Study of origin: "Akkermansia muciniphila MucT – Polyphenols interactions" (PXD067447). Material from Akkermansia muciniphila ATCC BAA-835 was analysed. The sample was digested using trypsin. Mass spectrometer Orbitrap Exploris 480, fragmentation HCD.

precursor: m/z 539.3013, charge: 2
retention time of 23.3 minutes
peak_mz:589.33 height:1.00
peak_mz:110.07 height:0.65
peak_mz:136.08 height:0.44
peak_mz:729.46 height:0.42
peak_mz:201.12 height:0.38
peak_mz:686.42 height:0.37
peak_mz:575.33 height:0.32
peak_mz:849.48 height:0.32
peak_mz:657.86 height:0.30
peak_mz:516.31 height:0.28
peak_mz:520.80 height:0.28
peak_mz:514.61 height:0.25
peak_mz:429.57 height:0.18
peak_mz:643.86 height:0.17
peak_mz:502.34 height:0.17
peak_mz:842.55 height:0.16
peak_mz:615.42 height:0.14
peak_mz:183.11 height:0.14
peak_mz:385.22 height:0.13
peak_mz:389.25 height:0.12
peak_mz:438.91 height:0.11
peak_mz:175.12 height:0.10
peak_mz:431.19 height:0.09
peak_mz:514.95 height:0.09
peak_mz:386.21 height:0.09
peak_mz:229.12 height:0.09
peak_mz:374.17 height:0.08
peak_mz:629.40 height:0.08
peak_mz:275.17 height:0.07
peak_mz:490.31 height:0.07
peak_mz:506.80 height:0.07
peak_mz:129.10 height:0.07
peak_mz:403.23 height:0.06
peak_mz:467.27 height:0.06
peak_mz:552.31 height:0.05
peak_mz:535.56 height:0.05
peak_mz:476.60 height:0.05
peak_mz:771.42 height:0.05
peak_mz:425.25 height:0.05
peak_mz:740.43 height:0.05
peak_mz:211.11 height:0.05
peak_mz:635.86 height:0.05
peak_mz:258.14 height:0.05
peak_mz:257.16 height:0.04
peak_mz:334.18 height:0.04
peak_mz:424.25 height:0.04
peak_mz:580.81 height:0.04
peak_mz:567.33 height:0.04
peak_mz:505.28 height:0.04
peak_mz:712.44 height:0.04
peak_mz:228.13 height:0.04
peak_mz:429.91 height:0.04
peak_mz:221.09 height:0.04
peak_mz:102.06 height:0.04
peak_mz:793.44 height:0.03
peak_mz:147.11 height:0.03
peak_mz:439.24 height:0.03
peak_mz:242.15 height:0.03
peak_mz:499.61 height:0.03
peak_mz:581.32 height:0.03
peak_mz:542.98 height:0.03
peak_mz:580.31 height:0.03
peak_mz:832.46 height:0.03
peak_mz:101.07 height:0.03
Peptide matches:
- EVYGILQQK, 99%
Calculated monoisotopic mass: 1076.5866 Da | Explained intensity: 33% | Backbone bonds with an ion: 7 of 8 | Source protein: Trigger factor (tig, B2UQZ3) | Protein's organism: Akkermansia muciniphila
Fragment annotation:
* 101.07 = immonium Q
* 102.06 = a1
* 129.10 = y1-H2O
* 136.08 = immonium Y
* 147.11 = y1
* 201.12 = a2
* 211.11 = b2-H2O
* 229.12 = b2
* 257.16 = y2-H2O
* 258.14 = y2-NH3
* 275.17 = y2
* 334.18 = internal-YGI
* 374.17 = b3-H2O
* 386.21 = y3-NH3
* 403.23 = y3
* 425.25 = y7^2+
* 431.19 = b4-H2O
* 516.31 = y4
* 629.40 = y5
* 686.42 = y6
* 832.46 = y7-NH3
* 849.48 = y7
Probably co-isolated: LRDVGLRTEHHLNLLTIR/4 at m/z 539.82, with y1 175.12, b3 385.22, y3 389.25, y4 502.34, y5 615.42, y6 729.46, y7 842.55